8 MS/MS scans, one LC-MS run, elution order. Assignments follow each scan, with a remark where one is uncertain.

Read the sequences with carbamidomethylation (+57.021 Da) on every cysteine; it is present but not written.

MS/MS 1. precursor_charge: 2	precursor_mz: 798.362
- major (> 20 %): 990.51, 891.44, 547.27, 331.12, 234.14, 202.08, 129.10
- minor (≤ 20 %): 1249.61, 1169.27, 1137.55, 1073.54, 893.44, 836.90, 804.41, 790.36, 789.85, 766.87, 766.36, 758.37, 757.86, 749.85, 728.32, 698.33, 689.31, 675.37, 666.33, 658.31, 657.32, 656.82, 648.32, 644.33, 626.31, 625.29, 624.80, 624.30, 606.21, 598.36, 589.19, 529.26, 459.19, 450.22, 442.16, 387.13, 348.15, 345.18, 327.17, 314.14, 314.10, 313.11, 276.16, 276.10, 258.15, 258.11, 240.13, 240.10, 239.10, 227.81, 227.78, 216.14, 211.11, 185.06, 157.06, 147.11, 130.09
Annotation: [(147.11, "y1 +K"), (234.14, "y2 +S"), (450.22, "y4 +SE"), (547.27, "y5 +P"), (675.37, "y6 +K"), (804.41, "y7 +E"), (891.44, "y8 +S"), (990.51, "y9 +V"), (1137.55, "y10 +M[Oxidation]"), (202.08, "b2 +SN"), (331.12, "b3 +E"), (459.19, "b4 +Q"), (606.21, "b5 +M[Oxidation]"), (129.10, "y1-H2O"), (130.09, "y1-NH3"), (216.14, "y2-H2O"), (345.18, "y3-H2O"), (529.26, "y5-H2O"), (1073.54, "y10-CH4SO"), (624.30, "y11-H2O++"), (624.80, "y11-NH3++"), (689.31, "y12-NH3++"), (185.06, "b2-NH3"), (313.11, "b3-H2O"), (314.10, "b3-NH3"), (442.16, "b4-NH3"), (589.19, "b5-NH3"), (728.32, "b7-CH4SO"), (766.36, "precursor-CH4SO++"), (789.85, "precursor-NH3++"), (240.13, "int(EK-H2O)"), (258.15, "int(EK)"), (276.10, "int(QM[Oxidation])"), (766.87, "precursor-CH4SO++ iso1")]
Plausible peptides:
1. SNEQM[Oxidation]VSEKPSESK 0.99

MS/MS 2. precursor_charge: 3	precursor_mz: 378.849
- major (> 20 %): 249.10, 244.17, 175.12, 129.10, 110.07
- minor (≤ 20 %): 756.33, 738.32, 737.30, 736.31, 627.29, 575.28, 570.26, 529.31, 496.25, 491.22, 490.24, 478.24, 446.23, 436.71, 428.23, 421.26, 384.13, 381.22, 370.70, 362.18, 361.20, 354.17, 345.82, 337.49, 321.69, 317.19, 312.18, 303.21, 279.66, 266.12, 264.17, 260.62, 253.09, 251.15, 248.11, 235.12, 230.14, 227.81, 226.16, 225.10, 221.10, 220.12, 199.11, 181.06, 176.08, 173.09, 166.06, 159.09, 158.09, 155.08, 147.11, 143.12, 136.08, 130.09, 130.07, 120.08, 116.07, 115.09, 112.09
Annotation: [(147.11, "y1 +K"), (244.17, "y2 +P"), (381.22, "y3 +H"), (496.25, "y4 +D"), (627.29, "y5 +M"), (756.33, "y6 +E"), (266.12, "b2 +QH"), (129.10, "y1-H2O"), (130.09, "y1-NH3"), (226.16, "y2-H2O"), (478.24, "y4-H2O"), (738.32, "y6-H2O"), (248.11, "b2-H2O"), (249.10, "b2-NH3"), (361.20, "b3-H2O"), (362.18, "b3-NH3"), (490.24, "b4-H2O"), (491.22, "b4-NH3"), (736.31, "b6-H2O"), (737.30, "b6-NH3"), (225.10, "int(DH-CO)"), (235.12, "int(HP)"), (251.15, "int(HL)"), (253.09, "int(DH)"), (384.13, "int(MDH)"), (110.07, "immonium H")]
Plausible peptides:
1. QHLEMDHPK 0.99

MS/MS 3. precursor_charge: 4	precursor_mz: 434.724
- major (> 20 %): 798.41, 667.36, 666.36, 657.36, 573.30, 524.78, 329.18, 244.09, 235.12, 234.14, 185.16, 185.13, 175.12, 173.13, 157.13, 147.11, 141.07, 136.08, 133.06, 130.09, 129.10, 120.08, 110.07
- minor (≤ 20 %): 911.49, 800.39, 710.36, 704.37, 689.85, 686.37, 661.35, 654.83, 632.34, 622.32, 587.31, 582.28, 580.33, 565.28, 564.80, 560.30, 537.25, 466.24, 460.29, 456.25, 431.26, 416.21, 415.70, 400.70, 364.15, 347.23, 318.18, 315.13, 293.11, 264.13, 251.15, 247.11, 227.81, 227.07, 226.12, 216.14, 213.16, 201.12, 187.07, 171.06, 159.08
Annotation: [(147.11, "y1 +K"), (234.14, "y2 +S"), (347.23, "y3 +L"), (661.35, "y6 +NAE"), (798.41, "y7 +H"), (911.49, "y8 +L"), (456.25, "y8++"), (524.78, "y9++ +H"), (573.30, "y10++ +P"), (654.83, "y11++ +Y"), (185.13, "b2 +LA"), (129.10, "y1-H2O"), (130.09, "y1-NH3"), (216.14, "y2-H2O"), (564.80, "y10-NH3++"), (710.36, "y12-NH3++"), (157.13, "a2"), (315.13, "int(ADQ)"), (110.07, "immonium H"), (136.08, "immonium Y")]
Plausible peptides:
1. LADQYPHLHNAELSK 0.99

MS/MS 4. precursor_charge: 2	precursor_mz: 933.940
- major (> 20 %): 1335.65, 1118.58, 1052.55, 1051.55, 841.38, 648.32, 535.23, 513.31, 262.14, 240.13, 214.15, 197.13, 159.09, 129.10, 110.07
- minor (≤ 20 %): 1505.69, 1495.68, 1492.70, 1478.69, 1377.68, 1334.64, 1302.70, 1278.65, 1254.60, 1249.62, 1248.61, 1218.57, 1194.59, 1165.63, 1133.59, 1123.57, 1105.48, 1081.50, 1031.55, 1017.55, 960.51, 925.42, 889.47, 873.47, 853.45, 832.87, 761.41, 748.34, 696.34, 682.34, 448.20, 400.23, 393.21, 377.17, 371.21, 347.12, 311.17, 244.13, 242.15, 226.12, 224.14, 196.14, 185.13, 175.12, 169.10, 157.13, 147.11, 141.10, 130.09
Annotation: [(175.12, "y1 +R"), (873.47, "y8"), (960.51, "y9 +S"), (1031.55, "y10 +A"), (1118.58, "y11 +S"), (1249.62, "y12 +M"), (1377.68, "y13 +Q"), (925.42, "precursor-NH3++")]
Plausible peptides:
1. DMKDQMSASSVQALAER 0.90
Further peaks fit a co-eluting peptide: QLPAAAPDKTEVTGDHIPTPQDLPQR, charge 3, m/z 932.48; its peaks: b2 242.15, y3 400.23, y4 513.31, y7 853.45, y9 1051.55

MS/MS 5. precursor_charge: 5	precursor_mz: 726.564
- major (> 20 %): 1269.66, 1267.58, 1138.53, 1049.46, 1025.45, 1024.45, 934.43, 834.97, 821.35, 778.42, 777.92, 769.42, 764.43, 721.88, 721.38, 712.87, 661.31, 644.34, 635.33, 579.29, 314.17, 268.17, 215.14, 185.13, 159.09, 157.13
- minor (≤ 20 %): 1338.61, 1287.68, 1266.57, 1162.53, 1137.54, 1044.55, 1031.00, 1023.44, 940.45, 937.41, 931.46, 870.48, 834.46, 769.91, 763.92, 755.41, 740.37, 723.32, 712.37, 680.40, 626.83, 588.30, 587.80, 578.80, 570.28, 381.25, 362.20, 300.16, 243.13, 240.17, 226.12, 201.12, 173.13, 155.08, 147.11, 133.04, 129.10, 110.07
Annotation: [(147.11, "y1 +K"), (931.46, "y8"), (1044.55, "y9 +L"), (1269.66, "y11 +PQ"), (635.33, "y11++"), (201.12, "b2 +IS"), (129.10, "y1-H2O"), (626.83, "y11-NH3++"), (173.13, "a2"), (110.07, "immonium H"), (159.09, "immonium W")]
Plausible peptides:
1. ISLFLHNSEVYHEPHIADAWPQLQDHFSAVK 0.60
2. something else 0.40
Further peaks fit a co-eluting peptide: QVASHVGLHSASIPGILALDLCPSDTNK, charge 4, m/z 725.88; its peaks: y3 362.20, y6 661.31, y7 821.35, y8 934.43, y9 1049.46, y10 1162.53, b13 1287.68

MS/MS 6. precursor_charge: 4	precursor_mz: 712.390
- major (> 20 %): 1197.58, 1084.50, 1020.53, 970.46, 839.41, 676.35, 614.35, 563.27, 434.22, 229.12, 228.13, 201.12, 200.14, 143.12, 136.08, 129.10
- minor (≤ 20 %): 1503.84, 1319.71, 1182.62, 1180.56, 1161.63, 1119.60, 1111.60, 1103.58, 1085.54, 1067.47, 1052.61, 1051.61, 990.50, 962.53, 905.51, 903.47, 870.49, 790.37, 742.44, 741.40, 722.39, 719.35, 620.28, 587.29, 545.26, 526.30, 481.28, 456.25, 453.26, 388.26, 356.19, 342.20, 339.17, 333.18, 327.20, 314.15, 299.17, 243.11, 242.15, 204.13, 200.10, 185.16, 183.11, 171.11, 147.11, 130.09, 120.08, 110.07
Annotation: [(147.11, "y1 +K"), (388.26, "y3 +LQ"), (614.35, "y5 +PE"), (742.44, "y6 +K"), (905.51, "y7 +Y"), (453.26, "y7++"), (1020.53, "y8 +D"), (1119.60, "y9 +V"), (1319.71, "y11 +SL"), (1503.84, "y13 +AL"), (870.49, "y15++ +HV"), (722.39, "y19+++"), (1111.60, "y20++ +G"), (741.40, "y20+++"), (171.11, "b2 +VA"), (299.17, "b3 +Q"), (526.30, "b5 +NL"), (129.10, "y1-H2O"), (130.09, "y1-NH3"), (990.50, "b10-H2O"), (143.12, "a2"), (314.15, "int(AQN)"), (327.20, "int(NLV)"), (356.19, "int(QNL)"), (110.07, "immonium H"), (136.08, "immonium Y")]
Plausible peptides:
1. VAQNLVGPDNVHVALSLVDYKPELQK 0.99
Further peaks fit a co-eluting peptide: DLLNMYIETEGK, charge 2, m/z 713.35; its peaks: y2 204.13, b2 229.12, y3 333.18, b3 342.20, y4 434.22, b4 456.25, y5 563.27, b5 587.29, y6 676.35, y7 839.41, y8 970.46, y9 1084.50, y10 1197.58

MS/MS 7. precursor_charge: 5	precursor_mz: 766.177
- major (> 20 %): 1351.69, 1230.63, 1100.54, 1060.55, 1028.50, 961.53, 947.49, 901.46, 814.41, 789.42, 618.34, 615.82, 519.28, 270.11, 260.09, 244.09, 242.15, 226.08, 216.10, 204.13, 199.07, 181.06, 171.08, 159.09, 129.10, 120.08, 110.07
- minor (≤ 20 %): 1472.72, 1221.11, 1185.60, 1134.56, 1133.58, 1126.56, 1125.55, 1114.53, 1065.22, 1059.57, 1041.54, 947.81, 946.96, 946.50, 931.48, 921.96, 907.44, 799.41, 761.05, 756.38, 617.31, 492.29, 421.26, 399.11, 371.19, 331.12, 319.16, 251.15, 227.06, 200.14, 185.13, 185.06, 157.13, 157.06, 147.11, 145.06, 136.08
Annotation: [(147.11, "y1 +K"), (204.13, "y2 +G"), (319.16, "y3 +D"), (519.28, "y5 +SL"), (618.34, "y6 +V"), (961.53, "y9 +PVF"), (1133.58, "y11 +GD"), (1230.63, "y12 +P"), (615.82, "y12++"), (789.42, "y15++ +PLH"), (946.50, "y17++ +WK"), (1351.69, "y24++"), (901.46, "y24+++"), (1041.54, "y28+++"), (1065.22, "y29+++ +A"), (244.09, "b2 +NE"), (331.12, "b3 +S"), (129.10, "y1-H2O"), (226.08, "b2-H2O"), (227.06, "b2-NH3"), (216.10, "a2"), (145.06, "int(SG)"), (242.15, "int(LQ)"), (251.15, "int(IH)"), (260.09, "int(SGD)"), (270.11, "int(PGD)"), (421.26, "int(AVIH)"), (617.31, "int(PLHPGD)"), (110.07, "immonium H"), (120.08, "immonium F"), (159.09, "immonium W")]
Plausible peptides:
1. NESGDMAAVIHPNLQDQDWKPLHPGDPVFVSLDGK 0.90

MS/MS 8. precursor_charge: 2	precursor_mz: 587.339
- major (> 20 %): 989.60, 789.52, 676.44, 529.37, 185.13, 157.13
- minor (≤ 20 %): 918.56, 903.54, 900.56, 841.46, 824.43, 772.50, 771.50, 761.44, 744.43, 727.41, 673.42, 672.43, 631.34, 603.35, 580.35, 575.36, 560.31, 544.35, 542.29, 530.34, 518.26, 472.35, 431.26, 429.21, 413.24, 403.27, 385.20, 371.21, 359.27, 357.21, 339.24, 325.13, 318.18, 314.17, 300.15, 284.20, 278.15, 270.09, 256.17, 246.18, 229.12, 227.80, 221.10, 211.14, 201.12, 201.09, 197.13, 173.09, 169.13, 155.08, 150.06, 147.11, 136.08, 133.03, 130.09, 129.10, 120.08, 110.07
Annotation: [(147.11, "y1 +K"), (278.15, "y2 +M"), (575.36, "y5 +ALI"), (761.44, "y6 +W"), (229.12, "b2 +LD"), (300.15, "b3 +A"), (413.24, "b4 +L"), (129.10, "y1-H2O"), (130.09, "y1-NH3"), (201.12, "a2")]
Plausible peptides:
1. LDALWALIMK 0.90
Further peaks fit a co-eluting peptide: ALAELFGLLVK, charge 2, m/z 587.37; its peaks: b2 185.13, y2 246.18, b3 256.17, y3 359.27, y4 472.35, y5 529.37, y6 676.44, y7 789.52, y8 918.56, y9 989.60

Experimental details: In terms of species, the sample is from Mus musculus. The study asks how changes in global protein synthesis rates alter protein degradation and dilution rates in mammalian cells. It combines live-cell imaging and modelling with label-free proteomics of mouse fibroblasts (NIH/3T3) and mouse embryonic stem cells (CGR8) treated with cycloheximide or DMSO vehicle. Proteolysis: trypsin. Instrument: Orbitrap Exploris 480 (fragmentation by HCD).